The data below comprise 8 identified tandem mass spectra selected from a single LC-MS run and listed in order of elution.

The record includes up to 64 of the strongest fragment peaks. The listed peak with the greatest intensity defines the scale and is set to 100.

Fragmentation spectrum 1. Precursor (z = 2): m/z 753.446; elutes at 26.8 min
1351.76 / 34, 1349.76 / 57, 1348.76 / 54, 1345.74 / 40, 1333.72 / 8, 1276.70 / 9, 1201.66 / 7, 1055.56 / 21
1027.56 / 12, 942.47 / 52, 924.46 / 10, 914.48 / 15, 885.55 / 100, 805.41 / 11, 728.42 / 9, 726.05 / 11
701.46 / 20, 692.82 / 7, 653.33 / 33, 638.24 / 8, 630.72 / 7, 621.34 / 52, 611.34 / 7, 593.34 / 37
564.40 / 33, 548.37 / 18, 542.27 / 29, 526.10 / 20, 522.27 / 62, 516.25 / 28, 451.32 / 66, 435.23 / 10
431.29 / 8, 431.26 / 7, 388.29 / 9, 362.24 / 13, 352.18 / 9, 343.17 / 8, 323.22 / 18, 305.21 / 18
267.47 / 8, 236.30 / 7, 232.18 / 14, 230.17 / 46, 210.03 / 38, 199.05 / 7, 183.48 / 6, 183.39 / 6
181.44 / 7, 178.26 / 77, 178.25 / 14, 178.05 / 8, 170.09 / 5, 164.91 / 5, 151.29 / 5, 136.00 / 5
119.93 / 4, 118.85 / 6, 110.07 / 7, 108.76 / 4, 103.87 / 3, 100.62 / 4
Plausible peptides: {"[+304.2071]-GC[+57.0215]VPSHIK[+304.2071]": "99%"}
Fragment assignments: immonium H (110.07) | whole tag (305.21) | b1 (362.24) | PSHI internal (435.23) | y1 (451.32) | b2 (522.27) | y2 (564.40) | a3 (593.34) | b3 (621.34) | y3 (701.46) | b5 (805.41) | y5 (885.55) | a6 (914.48) | b6-H2O (924.46) | b6 (942.47) | b7 (1055.56)

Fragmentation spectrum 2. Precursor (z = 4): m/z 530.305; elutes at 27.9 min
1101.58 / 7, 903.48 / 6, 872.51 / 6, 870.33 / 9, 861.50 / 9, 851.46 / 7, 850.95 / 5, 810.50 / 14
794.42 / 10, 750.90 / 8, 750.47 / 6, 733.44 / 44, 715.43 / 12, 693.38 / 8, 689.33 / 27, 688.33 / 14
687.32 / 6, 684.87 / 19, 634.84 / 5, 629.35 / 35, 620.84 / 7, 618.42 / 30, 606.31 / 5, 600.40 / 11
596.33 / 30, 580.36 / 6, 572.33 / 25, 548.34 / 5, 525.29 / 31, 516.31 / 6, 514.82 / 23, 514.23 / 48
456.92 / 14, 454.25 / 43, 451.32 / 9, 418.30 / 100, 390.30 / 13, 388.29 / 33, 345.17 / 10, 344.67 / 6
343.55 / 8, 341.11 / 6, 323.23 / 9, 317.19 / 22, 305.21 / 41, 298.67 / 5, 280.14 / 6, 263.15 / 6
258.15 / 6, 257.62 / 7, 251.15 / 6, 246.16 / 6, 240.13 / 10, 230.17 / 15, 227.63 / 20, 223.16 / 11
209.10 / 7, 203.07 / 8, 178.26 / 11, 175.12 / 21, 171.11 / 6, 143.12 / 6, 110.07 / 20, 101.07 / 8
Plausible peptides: {"[+304.2071]-LLSDQNDK[+304.2071]AAHAAR": "99%"}
Fragment assignments: immonium Q (101.07) | immonium H (110.07) | y1 (175.12) | SD internal (203.07) | AH internal (209.10) | y4(2+) (227.63) | y2 (246.16) | y5(2+) (263.15) | AAH internal (280.14) | y6(2+) (298.67) | whole tag (305.21) | y3 (317.19) | y7(3+) (343.55) | a1 (390.30) | b1 (418.30) | y4 (454.25) | y7(2+) (514.82) | y5 (525.29) | DK[+304.2071] internal (548.34) | y8(2+) (572.33) | y6 (596.33) | b3-H2O (600.40) | b3 (618.42) | y9-NH3(2+) (620.84) | y9(2+) (629.35) | y10-NH3(2+) (684.87) | y10(2+) (693.38) | b4-H2O (715.43) | b4 (733.44) | y11(2+) (750.90) | y12(2+) (794.42) | y13(2+) (850.95) | y13(2+) M+1 (851.46) | b5 (861.50)

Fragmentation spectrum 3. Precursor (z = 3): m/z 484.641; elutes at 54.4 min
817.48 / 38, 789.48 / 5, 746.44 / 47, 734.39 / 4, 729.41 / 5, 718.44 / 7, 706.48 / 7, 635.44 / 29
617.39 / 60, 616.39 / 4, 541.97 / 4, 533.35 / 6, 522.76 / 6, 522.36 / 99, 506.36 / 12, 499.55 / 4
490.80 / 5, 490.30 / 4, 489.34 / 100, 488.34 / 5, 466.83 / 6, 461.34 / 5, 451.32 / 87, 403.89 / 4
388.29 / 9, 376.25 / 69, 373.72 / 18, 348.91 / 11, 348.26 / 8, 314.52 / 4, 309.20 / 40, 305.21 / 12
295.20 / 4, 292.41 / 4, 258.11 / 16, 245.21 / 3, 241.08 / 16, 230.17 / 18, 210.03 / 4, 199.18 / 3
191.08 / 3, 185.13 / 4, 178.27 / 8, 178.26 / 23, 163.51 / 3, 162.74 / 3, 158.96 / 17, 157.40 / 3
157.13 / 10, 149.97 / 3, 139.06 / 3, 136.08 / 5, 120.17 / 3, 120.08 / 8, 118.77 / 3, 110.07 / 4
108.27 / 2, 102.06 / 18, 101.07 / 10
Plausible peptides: {"[+304.2071]-AIQEALAK[+304.2071]": "99%"}
Fragment assignments: immonium Q (101.07) | immonium E (102.06) | AL-CO internal (157.13) | AL internal (185.13) | QE internal (258.11) | whole tag (305.21) | a1 (348.26) | b1 (376.25) | y1 (451.32) | a2 (461.34) | b2 (489.34) | y2 (522.36) | b3 (617.39) | y3 (635.44) | y4 (706.48) | a4 (718.44) | b4-NH3 (729.41) | b4 (746.44) | a5 (789.48) | b5 (817.48)

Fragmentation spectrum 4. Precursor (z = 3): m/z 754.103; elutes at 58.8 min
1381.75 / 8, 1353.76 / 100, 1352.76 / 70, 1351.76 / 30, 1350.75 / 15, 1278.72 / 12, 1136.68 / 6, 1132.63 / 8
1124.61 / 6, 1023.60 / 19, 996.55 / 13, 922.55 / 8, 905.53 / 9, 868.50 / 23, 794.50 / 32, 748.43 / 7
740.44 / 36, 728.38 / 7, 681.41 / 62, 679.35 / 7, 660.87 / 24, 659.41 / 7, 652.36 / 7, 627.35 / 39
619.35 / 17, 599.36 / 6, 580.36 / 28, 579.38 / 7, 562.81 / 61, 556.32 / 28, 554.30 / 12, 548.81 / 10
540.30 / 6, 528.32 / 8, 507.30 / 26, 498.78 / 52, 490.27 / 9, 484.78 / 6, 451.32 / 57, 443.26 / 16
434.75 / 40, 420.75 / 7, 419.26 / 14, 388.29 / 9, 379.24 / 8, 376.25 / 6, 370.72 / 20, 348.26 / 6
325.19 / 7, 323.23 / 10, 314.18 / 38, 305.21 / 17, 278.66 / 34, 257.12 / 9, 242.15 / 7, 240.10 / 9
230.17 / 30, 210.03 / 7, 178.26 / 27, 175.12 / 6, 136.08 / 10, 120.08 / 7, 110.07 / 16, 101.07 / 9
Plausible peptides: {"[+304.2071]-NHALQQQLTQLTEK[+304.2071]": "99%"}
Fragment assignments: immonium Q (101.07) | immonium H (110.07) | LQ internal (242.15) | QQ internal (257.12) | b2(2+) (278.66) | whole tag (305.21) | b3(2+) (314.18) | b4(2+) (370.72) | b1 (419.26) | b5(2+) (434.75) | y1 (451.32) | b6-NH3(2+) (490.27) | b6(2+) (498.78) | a2 (528.32) | b7-NH3(2+) (554.30) | b2 (556.32) | b7(2+) (562.81) | y2 (580.36) | a3 (599.36) | b8(2+) (619.35) | b3 (627.35) | b9-H2O(2+) (660.87) | y3 (681.41) | b4 (740.44) | prec-NH3(3+) (748.43) | y4 (794.50) | b5 (868.50) | y5-NH3 (905.53) | y5 (922.55) | b6 (996.55) | y6 (1023.60) | b7 (1124.61) | y7 (1136.68)

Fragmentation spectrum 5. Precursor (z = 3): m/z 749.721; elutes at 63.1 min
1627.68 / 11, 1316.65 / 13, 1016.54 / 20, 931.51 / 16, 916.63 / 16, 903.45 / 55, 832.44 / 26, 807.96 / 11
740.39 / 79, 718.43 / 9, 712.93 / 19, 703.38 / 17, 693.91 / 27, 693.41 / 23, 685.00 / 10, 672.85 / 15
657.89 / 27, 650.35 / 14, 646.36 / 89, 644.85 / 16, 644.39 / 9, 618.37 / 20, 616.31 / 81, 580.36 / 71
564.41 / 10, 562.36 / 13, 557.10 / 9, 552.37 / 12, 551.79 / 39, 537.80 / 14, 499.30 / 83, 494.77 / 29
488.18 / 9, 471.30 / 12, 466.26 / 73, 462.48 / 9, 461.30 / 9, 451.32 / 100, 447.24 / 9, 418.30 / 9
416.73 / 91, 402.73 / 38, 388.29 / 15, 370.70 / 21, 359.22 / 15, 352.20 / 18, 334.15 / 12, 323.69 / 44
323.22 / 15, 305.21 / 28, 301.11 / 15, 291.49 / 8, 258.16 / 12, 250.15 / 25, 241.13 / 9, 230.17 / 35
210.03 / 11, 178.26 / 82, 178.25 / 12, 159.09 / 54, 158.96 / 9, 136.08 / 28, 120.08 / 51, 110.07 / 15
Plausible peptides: {"[+304.2071]-GHFWVGNELYC[+57.0215]EK[+304.2071]": "99%"}
Fragment assignments: immonium H (110.07) | immonium F (120.08) | immonium Y (136.08) | immonium W (159.09) | b2(2+) (250.15) | GNE internal (301.11) | whole tag (305.21) | b3(2+) (323.69) | FW internal (334.15) | y3(2+) (370.70) | b4(2+) (416.73) | y1 (451.32) | b5(2+) (466.26) | a2 (471.30) | b6(2+) (494.77) | b2 (499.30) | b7(2+) (551.79) | y2-H2O (562.36) | y2 (580.36) | b8(2+) (616.31) | a3 (618.37) | b3 (646.36) | b9(2+) (672.85) | y3 (740.39) | b4 (832.44) | y4 (903.45) | b5 (931.51) | y5 (1016.54) | y8 (1316.65)

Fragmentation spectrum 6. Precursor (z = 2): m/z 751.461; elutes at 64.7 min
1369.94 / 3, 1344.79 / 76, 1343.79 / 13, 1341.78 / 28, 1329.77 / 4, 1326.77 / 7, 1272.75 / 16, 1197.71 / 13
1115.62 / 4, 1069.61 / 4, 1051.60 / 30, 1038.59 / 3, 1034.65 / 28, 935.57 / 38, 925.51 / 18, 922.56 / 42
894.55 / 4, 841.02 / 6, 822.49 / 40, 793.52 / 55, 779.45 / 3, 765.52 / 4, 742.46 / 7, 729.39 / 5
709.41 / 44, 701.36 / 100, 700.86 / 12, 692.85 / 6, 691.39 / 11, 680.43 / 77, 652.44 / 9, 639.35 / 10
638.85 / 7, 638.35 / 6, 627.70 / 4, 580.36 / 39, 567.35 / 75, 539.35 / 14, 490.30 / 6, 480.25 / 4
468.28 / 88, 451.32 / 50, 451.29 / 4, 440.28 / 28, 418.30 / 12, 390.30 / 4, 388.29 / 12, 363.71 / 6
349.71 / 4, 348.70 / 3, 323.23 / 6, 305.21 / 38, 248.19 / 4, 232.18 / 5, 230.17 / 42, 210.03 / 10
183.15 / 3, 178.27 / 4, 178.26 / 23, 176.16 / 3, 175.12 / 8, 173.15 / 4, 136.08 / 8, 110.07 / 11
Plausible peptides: {"[+304.2071]-YVLLEEK[+304.2071]": "99%"}
Fragment assignments: immonium Y (136.08) | whole tag (305.21) | a1 (440.28) | y1 (451.32) | b1 (468.28) | a2 (539.35) | b2 (567.35) | y2 (580.36) | a3 (652.44) | b3 (680.43) | y3-H2O (691.39) | y3 (709.41) | prec-H2O(2+) (742.46) | a4 (765.52) | b4 (793.52) | y4 (822.49) | b5 (922.56) | y5 (935.57) | y6 (1034.65) | b6 (1051.60)

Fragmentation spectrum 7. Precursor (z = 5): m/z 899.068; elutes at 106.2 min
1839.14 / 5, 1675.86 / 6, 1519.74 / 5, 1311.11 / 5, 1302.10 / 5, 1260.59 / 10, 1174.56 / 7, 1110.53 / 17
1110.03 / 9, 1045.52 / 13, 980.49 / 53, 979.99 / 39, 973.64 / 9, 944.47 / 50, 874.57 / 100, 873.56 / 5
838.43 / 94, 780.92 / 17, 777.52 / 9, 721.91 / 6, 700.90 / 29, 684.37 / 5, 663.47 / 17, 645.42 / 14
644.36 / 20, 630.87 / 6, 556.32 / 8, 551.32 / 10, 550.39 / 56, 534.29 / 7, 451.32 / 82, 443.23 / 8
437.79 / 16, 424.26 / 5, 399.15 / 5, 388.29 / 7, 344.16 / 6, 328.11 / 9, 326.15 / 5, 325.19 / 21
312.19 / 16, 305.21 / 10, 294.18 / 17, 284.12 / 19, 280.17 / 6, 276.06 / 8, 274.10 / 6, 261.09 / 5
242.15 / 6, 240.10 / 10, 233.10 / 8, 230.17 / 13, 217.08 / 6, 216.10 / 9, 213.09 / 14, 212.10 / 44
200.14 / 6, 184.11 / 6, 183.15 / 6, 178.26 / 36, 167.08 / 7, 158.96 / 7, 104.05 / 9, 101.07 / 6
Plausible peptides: {"[+304.2071]-QTRPVQSWLC[+57.0215]DPDAMEQGDTPLTMLQSQVPNIVK[+304.2071]": "90%"}
Fragment assignments: immonium Q (101.07) | immonium M (104.05) | PN-CO internal (184.11) | PN internal (212.10) | DP internal (213.09) | QS internal (216.10) | DT internal (217.08) | TM internal (233.10) | LQ internal (242.15) | ME internal (261.09) | GDT internal (274.10) | C[+57.0215]D internal (276.06) | PDA internal (284.12) | TPL-H2O internal (294.18) | whole tag (305.21) | TPL internal (312.19) | PVQ internal (325.19) | QSQ-H2O internal (326.15) | DPD internal (328.11) | QSQ internal (344.16) | DPDA internal (399.15) | VPNI internal (424.26) | y5(2+) (437.79) | PLTM internal (443.23) | y1 (451.32) | y2 (550.39) | b7(2+) (551.32) | PLTML internal (556.32) | b8(2+) (644.36) | y3 (663.47) | PLTMLQ internal (684.37) | b9(2+) (700.90) | y4 (777.52) | b10(2+) (780.92) | b11(2+) (838.43) | y5 (874.57) | b13(2+) (944.47) | y6 (973.64) | b14(2+) (979.99) | b14(2+) M+1 (980.49) | b15(2+) (1045.52) | b16(2+) (1110.03) | b16(2+) M+1 (1110.53) | b20-NH3(2+) (1302.10) | b11 (1675.86)

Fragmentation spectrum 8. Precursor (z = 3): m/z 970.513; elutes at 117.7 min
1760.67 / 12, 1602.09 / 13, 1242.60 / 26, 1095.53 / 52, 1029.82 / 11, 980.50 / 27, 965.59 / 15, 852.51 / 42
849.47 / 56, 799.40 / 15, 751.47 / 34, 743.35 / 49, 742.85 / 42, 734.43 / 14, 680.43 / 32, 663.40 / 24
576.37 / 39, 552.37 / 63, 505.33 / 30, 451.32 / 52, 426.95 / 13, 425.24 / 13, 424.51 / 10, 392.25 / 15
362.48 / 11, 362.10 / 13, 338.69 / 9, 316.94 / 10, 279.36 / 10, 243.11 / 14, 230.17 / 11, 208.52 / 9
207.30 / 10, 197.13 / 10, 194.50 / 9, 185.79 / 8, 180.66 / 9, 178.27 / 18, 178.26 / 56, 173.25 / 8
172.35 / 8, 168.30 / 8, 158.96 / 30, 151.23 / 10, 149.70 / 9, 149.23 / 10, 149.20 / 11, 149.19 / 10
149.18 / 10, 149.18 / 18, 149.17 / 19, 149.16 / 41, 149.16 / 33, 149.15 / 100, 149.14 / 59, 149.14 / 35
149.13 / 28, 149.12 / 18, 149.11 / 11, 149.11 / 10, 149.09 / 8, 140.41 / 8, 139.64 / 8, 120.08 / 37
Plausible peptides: {"[+304.2071]-SIASADMDFNQLEAFLTAQTK[+304.2071]": "99%"}
Fragment assignments: immonium F (120.08) | DMD internal (362.10) | b1 (392.25) | y1 (451.32) | b2 (505.33) | y2 (552.37) | b3 (576.37) | b4 (663.40) | y3 (680.43) | b5 (734.43) | y4 (751.47) | b6 (849.47) | y5 (852.51) | y6 (965.59) | b7 (980.50) | b8 (1095.53) | b9 (1242.60)

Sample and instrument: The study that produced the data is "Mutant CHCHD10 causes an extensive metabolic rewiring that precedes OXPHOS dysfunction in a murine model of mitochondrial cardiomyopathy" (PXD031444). Sample: Mus musculus. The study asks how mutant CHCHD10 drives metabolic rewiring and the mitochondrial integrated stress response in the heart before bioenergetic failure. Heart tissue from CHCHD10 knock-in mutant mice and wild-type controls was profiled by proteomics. Sample conditions: material: heart. The peptides result from digestion with trypsin. Spectra were recorded on Orbitrap Fusion Lumos using HCD fragmentation.